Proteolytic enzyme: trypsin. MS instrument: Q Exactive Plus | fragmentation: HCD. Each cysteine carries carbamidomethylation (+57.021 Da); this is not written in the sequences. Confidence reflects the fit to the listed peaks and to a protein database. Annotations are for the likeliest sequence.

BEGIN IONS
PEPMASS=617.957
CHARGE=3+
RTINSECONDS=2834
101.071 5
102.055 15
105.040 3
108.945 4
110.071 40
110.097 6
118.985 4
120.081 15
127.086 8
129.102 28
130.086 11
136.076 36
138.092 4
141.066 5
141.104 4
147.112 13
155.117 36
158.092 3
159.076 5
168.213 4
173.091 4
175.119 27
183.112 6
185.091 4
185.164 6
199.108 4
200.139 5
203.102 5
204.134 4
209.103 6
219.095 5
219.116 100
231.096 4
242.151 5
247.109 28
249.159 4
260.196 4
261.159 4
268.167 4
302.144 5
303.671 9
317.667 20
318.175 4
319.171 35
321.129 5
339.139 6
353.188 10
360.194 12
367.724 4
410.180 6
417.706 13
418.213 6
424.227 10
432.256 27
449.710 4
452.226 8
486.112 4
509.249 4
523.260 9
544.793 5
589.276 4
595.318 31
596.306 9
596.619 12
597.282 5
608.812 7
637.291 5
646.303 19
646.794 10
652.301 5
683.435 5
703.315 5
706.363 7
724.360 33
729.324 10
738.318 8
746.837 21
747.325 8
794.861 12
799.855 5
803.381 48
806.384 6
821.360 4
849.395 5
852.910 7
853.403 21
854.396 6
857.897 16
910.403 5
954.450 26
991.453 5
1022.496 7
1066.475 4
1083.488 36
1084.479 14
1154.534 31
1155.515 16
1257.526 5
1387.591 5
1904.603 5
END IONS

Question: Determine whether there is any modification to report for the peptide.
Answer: Yep: oxidation on M1.

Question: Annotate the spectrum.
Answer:
219.116,a2
803.381,y14^2
110.071,imm H
136.076,imm Y
1083.488,y9
319.171,y3
724.360,y6
595.318,y5
1154.534,y10
247.109,b2
175.119,y1
432.256,y4
954.450,y8
746.837,y13^2
853.403,y7
646.303,y11^2
102.055,imm E
596.619,precursor-CH4SO^3
794.861,y14-NH3^2
360.194,b3
738.318,y13-NH3^2
452.226,int. LSNH
852.910,y15^2
339.139,int. SNH
209.103,int. HA
183.112,b2-CH4SO
410.180,int. SNHA
302.144,y3-NH3
321.129,int. SNH-H2O
637.291,y11-H2O^2
1257.526,b11
203.102,int. ET-CO
703.315,y12^2
1066.475,y9-NH3
449.710,b8^2
231.096,int. ET
158.092,y1-NH3

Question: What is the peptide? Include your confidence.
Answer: M[Oxidation]VLSNHAETEEYIGSR
Probability: 0.99

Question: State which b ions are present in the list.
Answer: b2, b3, b8 and b11.

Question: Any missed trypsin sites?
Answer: Missed cleavages: none.

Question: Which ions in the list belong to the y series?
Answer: y1, y3, y4, y5, y6, y7, y8, y9, y10, y11, y12, y13, y14 and y15.